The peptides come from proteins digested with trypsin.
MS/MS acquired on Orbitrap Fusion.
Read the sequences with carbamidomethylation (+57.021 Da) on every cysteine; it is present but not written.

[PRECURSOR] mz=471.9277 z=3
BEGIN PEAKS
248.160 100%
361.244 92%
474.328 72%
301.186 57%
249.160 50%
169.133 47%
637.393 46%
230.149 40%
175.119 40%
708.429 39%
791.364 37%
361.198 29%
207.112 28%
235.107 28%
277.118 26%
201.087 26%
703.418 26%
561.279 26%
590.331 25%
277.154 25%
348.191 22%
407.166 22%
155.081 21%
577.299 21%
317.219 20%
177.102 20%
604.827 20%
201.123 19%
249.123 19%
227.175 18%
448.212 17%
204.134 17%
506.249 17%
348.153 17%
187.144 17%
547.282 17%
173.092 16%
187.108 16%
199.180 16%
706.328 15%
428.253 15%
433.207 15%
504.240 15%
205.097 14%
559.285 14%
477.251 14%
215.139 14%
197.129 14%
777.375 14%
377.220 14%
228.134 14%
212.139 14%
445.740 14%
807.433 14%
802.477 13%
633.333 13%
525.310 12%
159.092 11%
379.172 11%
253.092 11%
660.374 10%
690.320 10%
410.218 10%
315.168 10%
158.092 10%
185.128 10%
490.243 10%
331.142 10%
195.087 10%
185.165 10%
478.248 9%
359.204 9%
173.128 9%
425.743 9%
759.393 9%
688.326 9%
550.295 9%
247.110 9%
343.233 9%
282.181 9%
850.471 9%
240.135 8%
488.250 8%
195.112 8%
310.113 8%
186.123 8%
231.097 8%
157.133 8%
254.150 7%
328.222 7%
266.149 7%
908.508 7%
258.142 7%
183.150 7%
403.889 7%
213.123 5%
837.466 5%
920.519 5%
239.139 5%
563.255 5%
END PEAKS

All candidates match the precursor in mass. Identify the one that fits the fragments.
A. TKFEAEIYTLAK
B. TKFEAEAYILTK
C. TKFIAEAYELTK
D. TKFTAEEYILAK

The peptide is TKFEAEAYILTK (B). Totals of matched b and y ions: 8 for A, 11 for B, 4 for C and 2 for D.

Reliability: 99%
Identified fragments:
m/z 248.160: y2
m/z 361.244: y3
m/z 474.328: y4
m/z 637.393: y5
m/z 708.429: y6
m/z 837.466: y7
m/z 908.508: y8
m/z 230.149: b2
m/z 377.220: b3
m/z 577.299: b5
m/z 777.375: b7
m/z 343.233: y3-H2O
m/z 212.139: b2-H2O
m/z 213.123: b2-NH3
m/z 359.204: b3-H2O
m/z 488.250: b4-H2O
m/z 559.285: b5-H2O
m/z 688.326: b6-H2O
m/z 328.222: internal ILT
m/z 348.153: internal FEA
m/z 348.191: internal AYI